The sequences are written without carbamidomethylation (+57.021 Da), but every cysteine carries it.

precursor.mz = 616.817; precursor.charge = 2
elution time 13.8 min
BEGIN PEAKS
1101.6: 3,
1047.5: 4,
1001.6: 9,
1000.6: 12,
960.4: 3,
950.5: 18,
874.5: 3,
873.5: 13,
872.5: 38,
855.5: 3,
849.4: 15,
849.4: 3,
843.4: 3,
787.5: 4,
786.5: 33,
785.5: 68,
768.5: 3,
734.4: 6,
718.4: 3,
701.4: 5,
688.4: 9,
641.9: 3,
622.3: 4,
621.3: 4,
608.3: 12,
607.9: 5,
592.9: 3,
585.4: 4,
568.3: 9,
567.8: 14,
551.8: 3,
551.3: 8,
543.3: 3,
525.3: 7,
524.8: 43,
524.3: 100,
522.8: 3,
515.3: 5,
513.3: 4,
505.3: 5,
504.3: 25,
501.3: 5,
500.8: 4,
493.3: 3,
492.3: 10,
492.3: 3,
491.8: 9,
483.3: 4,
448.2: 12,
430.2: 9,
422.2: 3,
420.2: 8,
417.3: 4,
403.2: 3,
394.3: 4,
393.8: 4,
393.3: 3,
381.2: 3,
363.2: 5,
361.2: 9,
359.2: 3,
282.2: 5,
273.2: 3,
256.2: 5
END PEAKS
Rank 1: MTQSPALSLER - 0.99
PTMs: none
Formula: C51H89N15O18S
Intensity explained: 46%
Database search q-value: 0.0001
Measured neutral mass: 1231.619 Da
Stretches of unproven order: A6-L7, L9-R11
Ions assigned: 417.3 (y3), 504.3 (y4), 688.4 (y6), 785.5 (y7), 393.3 (y7^2+), 872.5 (y8), 1000.6 (y9), 500.8 (y9^2+), 1101.6 (y10), 551.3 (y10^2+), 361.2 (b3), 448.2 (b4), 768.5 (y7-17), 855.5 (y8-17), 491.8 (y9-18^2+), 430.2 (b4-18), 420.2 (a4), 701.4 (a7), 607.9 (p-18^2+), 505.3 (y4 M+1), 786.5 (y7 M+1), 873.5 (y8 M+1), 1001.6 (y9 M+1)

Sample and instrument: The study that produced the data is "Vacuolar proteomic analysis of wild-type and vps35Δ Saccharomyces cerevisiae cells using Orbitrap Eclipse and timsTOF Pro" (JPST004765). The origin of the sample is Saccharomyces cerevisiae. Protease: trypsin. MS2 resolution: low (0.5 m/z tolerance).